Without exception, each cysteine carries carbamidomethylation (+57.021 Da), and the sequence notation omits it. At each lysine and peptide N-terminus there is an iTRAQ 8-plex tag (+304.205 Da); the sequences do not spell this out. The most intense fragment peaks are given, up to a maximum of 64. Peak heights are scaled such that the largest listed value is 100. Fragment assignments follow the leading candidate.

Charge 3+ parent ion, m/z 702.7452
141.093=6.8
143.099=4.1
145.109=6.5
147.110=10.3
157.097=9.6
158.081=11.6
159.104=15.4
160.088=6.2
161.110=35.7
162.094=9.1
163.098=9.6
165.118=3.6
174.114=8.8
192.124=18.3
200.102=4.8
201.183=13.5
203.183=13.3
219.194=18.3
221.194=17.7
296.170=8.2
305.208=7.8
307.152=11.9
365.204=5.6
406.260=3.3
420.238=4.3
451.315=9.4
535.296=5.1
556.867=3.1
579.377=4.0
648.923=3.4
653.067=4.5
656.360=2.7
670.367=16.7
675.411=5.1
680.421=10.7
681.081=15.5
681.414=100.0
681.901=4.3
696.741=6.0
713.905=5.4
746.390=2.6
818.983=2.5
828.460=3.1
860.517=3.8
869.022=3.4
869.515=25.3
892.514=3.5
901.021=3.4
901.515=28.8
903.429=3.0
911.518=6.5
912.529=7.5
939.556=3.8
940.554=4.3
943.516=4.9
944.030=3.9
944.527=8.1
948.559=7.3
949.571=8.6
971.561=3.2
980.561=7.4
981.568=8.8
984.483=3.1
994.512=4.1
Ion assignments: b(1) 406.260 | y(1) 451.315 | b(2) 535.296 | y(4)^2+ 556.867 | y(2) 579.377 | y(6)^2+ 648.923 | y(3) 680.421 | precursor-CH4SO^3+ 681.414 | precursor-H2O^3+ 696.741 | b(7)^2+ 713.905 | b(4)-CH4SO 746.390 | b(9)^2+ 828.460 | b(6) 994.512
Peptide candidates:
1. TEM[Oxidation]QALKTQK: highly likely, 90%
Chemical formula: C70[13C]21H160N23[15N]3O27S
Explained intensity: 26%
Protein: Lipoprotein, type 6 (PHATRDRAFT_54971, B7G935)
Position in protein: 99-108
Species: Phaeodactylum tricornutum
Measured neutral mass: 2105.214 Da

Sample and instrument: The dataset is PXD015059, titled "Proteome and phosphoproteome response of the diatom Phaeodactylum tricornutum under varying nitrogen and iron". The biological material was derived from Phaeodactylum tricornutum. Digestion was done with trypsin. The peptides were measured on LTQ Orbitrap Velos.